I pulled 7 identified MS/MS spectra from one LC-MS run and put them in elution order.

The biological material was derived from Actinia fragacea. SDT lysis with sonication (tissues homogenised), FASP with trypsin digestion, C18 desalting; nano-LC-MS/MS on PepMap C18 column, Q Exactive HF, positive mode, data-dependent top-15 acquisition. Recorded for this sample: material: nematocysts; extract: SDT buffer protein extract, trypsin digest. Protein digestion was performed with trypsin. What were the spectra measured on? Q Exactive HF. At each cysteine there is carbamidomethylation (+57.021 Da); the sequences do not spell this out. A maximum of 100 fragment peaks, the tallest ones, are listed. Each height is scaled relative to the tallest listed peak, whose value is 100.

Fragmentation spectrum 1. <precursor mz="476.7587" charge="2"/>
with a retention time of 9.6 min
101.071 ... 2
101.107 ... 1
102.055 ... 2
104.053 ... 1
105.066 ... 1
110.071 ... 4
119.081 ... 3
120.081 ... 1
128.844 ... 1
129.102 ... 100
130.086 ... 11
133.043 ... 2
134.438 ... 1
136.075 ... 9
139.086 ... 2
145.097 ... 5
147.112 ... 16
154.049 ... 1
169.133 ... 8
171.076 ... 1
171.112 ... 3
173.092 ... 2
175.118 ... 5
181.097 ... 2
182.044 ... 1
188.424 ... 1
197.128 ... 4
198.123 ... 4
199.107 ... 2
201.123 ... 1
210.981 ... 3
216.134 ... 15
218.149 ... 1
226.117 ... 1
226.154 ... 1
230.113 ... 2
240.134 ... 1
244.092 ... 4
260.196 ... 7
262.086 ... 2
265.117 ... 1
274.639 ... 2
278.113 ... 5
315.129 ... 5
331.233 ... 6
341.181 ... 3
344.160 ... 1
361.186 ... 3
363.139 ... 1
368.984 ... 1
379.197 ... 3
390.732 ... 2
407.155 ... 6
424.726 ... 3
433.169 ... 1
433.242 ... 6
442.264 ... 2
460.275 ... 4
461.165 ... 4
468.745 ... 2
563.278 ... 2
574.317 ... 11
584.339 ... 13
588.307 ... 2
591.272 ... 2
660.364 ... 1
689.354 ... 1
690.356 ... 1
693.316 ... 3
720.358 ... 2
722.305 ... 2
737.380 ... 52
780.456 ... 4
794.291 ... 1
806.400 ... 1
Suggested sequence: SKYNEALK
Chance of being right: 99%
Could also be: none in contention
Chemical formula: C42H69N11O14; Backbone bonds with an ion: 7 of 7
Fragment matches: {"147.112": "y1", "260.196": "y2", "331.233": "y3", "460.275": "y4", "574.317": "y5", "737.380": "y6", "433.242": "y7²⁺", "216.134": "b2", "379.197": "b3", "693.316": "b6", "806.400": "b7", "129.102": "y1-H2O", "130.086": "y1-NH3", "442.264": "y4-H2O", "720.358": "y6-NH3", "424.726": "y7-NH3²⁺", "198.123": "b2-H2O", "199.107": "b2-NH3", "361.186": "b3-H2O", "244.092": "internal NE", "278.113": "internal YN", "315.129": "internal NEA", "407.155": "internal YNE", "101.107": "imm. K", "102.055": "imm. E", "136.075": "imm. Y"}

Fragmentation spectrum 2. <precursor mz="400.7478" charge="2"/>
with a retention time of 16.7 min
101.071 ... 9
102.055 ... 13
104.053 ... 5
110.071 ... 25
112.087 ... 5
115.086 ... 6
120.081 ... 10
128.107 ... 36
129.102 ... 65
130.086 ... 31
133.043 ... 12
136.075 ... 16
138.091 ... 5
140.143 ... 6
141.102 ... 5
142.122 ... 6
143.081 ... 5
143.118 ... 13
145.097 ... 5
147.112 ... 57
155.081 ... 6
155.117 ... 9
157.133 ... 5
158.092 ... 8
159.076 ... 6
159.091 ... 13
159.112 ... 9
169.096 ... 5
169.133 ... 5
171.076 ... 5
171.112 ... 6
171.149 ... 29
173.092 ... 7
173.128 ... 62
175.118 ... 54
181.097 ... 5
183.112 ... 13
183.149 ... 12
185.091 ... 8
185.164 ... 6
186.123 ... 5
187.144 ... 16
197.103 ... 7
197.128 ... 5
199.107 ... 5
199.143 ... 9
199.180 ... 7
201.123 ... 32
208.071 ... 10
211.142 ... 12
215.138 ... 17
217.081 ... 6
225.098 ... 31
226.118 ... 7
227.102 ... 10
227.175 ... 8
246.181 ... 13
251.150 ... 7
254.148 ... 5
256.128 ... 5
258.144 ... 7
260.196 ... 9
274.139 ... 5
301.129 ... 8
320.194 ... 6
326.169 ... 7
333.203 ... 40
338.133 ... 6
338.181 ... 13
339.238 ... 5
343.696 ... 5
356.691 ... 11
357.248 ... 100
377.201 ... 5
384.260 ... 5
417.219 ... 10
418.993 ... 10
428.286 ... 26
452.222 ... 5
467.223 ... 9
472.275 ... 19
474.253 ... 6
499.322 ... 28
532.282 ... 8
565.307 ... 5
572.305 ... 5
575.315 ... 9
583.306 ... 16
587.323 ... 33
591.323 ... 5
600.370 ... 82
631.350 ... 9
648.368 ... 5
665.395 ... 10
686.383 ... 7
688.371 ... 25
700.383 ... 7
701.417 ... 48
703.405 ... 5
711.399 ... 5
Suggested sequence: VTTAAPLK
Chance of being right: 99%
Could also be: none in contention
Chemical formula: C36H65N9O11; Backbone bonds with an ion: 7 of 7
Fragment matches: {"147.112": "y1", "260.196": "y2", "357.248": "y3", "428.286": "y4", "499.322": "y5", "600.370": "y6", "701.417": "y7", "201.123": "b2", "129.102": "y1-H2O", "130.086": "y1-NH3", "339.238": "y3-H2O", "183.112": "b2-H2O", "173.128": "a2", "256.128": "internal TTA-H2O", "274.139": "internal TTA"}

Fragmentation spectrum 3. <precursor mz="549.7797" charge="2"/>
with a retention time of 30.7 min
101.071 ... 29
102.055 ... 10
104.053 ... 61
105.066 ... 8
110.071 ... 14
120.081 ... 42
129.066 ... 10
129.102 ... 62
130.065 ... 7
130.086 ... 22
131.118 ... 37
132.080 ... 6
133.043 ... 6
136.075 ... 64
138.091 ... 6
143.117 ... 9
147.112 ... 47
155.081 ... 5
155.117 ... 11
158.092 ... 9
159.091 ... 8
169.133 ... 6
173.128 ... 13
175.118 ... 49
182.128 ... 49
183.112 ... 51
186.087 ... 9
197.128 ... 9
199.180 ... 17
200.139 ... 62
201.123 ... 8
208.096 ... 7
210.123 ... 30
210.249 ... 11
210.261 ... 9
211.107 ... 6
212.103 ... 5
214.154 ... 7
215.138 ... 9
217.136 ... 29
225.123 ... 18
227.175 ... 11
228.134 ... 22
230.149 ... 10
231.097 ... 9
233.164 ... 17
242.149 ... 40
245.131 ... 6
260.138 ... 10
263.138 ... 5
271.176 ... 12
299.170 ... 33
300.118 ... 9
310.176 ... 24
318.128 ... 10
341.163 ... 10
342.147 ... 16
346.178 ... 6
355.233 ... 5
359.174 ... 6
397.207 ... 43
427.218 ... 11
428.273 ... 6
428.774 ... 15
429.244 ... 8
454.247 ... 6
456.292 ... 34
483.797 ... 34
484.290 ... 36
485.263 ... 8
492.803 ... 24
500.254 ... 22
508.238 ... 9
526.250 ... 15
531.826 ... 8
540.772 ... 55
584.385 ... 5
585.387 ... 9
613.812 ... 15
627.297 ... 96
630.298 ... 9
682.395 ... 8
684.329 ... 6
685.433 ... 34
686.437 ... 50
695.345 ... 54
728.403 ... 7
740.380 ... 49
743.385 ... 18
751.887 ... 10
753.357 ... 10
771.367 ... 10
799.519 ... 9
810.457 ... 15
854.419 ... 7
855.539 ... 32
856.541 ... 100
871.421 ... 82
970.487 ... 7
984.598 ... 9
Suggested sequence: QVMITESYK
Chance of being right: 99%
Could also be: none in contention
Chemical formula: C48H79N11O16S; Backbone bonds with an ion: 8 of 8
Fragment matches: {"147.112": "y1", "310.176": "y2", "397.207": "y3", "526.250": "y4", "627.297": "y5", "740.380": "y6", "871.421": "y7", "970.487": "y8", "228.134": "b2", "359.174": "b3", "129.102": "y1-H2O", "130.086": "y1-NH3", "508.238": "y4-H2O", "210.123": "b2-H2O", "211.107": "b2-NH3", "341.163": "b3-H2O", "342.147": "b3-NH3", "454.247": "b4-H2O", "771.367": "b7-H2O", "101.071": "a1", "200.139": "a2", "540.772": "precursor-H2O²⁺", "300.118": "internal TES-H2O", "318.128": "internal TES", "346.178": "internal MIT", "102.055": "imm. E", "104.053": "imm. M", "136.075": "imm. Y"}

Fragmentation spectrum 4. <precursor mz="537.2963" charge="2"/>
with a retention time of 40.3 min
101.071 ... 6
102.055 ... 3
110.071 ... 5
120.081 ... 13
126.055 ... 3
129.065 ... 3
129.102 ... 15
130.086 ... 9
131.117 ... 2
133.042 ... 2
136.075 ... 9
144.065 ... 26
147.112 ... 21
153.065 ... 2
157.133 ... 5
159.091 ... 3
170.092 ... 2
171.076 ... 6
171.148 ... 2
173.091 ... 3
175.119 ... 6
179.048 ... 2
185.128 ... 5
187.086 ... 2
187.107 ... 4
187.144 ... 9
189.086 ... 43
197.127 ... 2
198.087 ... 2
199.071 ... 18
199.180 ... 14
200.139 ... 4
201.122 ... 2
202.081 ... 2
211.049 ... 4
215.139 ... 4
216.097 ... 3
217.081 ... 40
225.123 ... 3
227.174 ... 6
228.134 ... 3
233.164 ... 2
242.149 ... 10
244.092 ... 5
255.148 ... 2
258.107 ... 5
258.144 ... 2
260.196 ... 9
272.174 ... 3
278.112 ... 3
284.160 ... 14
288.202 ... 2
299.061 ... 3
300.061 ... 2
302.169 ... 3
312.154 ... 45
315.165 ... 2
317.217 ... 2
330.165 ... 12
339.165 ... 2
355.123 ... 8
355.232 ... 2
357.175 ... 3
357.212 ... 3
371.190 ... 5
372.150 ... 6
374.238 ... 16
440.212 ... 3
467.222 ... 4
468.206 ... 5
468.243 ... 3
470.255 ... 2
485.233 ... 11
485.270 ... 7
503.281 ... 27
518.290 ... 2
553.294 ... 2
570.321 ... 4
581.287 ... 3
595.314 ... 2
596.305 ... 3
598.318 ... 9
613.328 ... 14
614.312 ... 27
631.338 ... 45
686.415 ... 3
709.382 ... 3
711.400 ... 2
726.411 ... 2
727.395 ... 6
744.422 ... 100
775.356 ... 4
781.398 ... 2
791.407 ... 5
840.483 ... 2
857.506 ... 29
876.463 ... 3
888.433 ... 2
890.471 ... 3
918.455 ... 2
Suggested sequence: DTILQENLK
Chance of being right: 99%
Could also be: none in contention
Chemical formula: C46H80N12O17; Backbone bonds with an ion: 7 of 8
Fragment matches: {"147.112": "y1", "260.196": "y2", "374.238": "y3", "503.281": "y4", "631.338": "y5", "744.422": "y6", "857.506": "y7", "217.081": "b2", "330.165": "b3", "129.102": "y1-H2O", "130.086": "y1-NH3", "357.212": "y3-NH3", "485.270": "y4-H2O", "613.328": "y5-H2O", "614.312": "y5-NH3", "726.411": "y6-H2O", "727.395": "y6-NH3", "840.483": "y7-NH3", "199.071": "b2-H2O", "312.154": "b3-H2O", "553.294": "b5-H2O", "189.086": "a2", "302.169": "a3", "187.144": "internal TI-CO", "197.127": "internal TI-H2O", "199.180": "internal IL-CO", "200.139": "internal NL-CO", "215.139": "internal TI", "216.097": "internal EN-CO", "227.174": "internal IL", "228.134": "internal NL", "242.149": "internal LQ", "244.092": "internal EN", "258.107": "internal QE", "339.165": "internal ENL-H2O", "355.232": "internal ILQ", "357.175": "internal ENL", "371.190": "internal LQE", "372.150": "internal QEN", "485.233": "internal LQEN", "101.071": "imm. Q", "102.055": "imm. E"}

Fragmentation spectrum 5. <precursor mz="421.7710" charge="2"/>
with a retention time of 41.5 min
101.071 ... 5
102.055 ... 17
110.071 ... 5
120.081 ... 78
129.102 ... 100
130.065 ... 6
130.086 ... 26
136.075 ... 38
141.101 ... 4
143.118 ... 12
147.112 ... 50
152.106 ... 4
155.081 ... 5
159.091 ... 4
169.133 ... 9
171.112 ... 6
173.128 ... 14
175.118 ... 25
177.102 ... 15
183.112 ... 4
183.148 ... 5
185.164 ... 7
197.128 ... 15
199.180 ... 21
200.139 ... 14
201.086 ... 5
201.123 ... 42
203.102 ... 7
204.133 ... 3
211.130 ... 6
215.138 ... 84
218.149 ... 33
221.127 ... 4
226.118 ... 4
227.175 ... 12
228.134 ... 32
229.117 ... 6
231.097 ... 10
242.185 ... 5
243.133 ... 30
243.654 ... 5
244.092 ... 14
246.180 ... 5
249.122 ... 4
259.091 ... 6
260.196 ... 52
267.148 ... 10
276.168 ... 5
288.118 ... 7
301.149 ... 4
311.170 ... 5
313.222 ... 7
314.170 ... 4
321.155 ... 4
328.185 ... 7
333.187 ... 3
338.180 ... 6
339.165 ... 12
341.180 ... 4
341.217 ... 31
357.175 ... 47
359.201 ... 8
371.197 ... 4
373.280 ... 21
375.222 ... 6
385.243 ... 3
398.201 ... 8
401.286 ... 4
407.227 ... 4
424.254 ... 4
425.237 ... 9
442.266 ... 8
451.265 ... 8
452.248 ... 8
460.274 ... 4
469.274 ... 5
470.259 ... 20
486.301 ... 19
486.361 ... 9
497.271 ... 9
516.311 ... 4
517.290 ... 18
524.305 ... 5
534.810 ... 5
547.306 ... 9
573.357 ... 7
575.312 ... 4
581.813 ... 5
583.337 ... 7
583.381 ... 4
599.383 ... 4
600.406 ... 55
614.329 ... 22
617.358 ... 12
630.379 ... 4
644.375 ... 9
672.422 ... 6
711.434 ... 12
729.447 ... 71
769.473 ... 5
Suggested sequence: LENLILK
Chance of being right: 98%
Could also be: none in contention
Chemical formula: C39H71N9O11; Backbone bonds with an ion: 6 of 6
Fragment matches: {"147.112": "y1", "260.196": "y2", "373.280": "y3", "486.361": "y4", "600.406": "y5", "729.447": "y6", "243.133": "b2", "357.175": "b3", "470.259": "b4", "129.102": "y1-H2O", "130.086": "y1-NH3", "242.185": "y2-H2O", "583.381": "y5-NH3", "711.434": "y6-H2O", "339.165": "b3-H2O", "452.248": "b4-H2O", "215.138": "a2", "442.266": "a4", "341.217": "internal NLI", "102.055": "imm. E"}

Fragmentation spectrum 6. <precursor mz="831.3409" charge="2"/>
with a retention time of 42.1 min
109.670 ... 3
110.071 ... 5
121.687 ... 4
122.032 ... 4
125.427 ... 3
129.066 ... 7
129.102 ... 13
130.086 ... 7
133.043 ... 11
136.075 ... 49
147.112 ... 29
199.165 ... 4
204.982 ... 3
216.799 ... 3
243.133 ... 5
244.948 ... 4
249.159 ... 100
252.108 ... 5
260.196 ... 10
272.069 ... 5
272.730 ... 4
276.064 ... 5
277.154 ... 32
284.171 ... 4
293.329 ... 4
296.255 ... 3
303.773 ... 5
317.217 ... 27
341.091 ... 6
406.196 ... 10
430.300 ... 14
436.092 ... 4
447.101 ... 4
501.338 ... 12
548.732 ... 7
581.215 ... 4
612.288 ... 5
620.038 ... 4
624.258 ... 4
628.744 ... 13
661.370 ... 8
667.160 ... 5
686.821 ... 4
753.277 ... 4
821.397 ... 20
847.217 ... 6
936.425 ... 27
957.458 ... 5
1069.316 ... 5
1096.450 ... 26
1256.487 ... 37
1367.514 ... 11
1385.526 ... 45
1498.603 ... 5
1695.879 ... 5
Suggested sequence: YIECCDCCALGIK
Chance of being right: 99%
Could also be: none in contention
Chemical formula: C67H108N18O23S4; Backbone bonds with an ion: 12 of 12
Fragment matches: {"147.112": "y1", "260.196": "y2", "317.217": "y3", "430.300": "y4", "501.338": "y5", "661.370": "y6", "821.397": "y7", "936.425": "y8", "1096.450": "y9", "548.732": "y9²⁺", "1256.487": "y10", "628.744": "y10²⁺", "1385.526": "y11", "1498.603": "y12", "277.154": "b2", "406.196": "b3", "129.102": "y1-H2O", "130.086": "y1-NH3", "1367.514": "y11-H2O", "249.159": "a2", "243.133": "internal IE", "276.064": "internal CD", "436.092": "internal CCD", "133.043": "imm. C(cam)", "136.075": "imm. Y"}

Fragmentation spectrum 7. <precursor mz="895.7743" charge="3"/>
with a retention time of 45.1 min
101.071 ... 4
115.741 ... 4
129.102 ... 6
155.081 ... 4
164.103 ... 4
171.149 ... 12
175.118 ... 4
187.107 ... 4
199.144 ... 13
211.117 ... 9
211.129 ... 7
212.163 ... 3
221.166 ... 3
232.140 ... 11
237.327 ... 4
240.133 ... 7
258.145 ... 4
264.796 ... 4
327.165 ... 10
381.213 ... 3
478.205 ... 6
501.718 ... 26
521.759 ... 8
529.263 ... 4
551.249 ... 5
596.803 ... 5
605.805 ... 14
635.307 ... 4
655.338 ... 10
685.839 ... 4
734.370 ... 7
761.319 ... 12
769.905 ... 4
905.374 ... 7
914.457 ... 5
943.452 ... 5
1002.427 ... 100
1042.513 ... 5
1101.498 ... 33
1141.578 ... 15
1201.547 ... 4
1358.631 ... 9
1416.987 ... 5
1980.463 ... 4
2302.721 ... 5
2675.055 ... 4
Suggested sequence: VVGGKEENTQVSVGTVVPGSPADMDGR
Chance of being right: 90%
Could also be: none in contention
Chemical formula: C111H185N33O42S; Backbone bonds with an ion: 12 of 26
Fragment matches: {"175.118": "y1", "232.140": "y2", "478.205": "y4", "761.319": "y7", "905.374": "y9", "1002.427": "y10", "501.718": "y10²⁺", "1101.498": "y11", "551.249": "y11²⁺", "1358.631": "y14", "199.144": "b2", "914.457": "b9", "1042.513": "b10", "521.759": "b10²⁺", "1141.578": "b11", "605.805": "b12-H2O²⁺", "655.338": "b13-H2O²⁺", "734.370": "b15-H2O²⁺", "171.149": "a2", "155.081": "internal PG", "187.107": "internal VS", "240.133": "internal KE-H2O", "258.145": "internal KE", "101.071": "imm. Q"}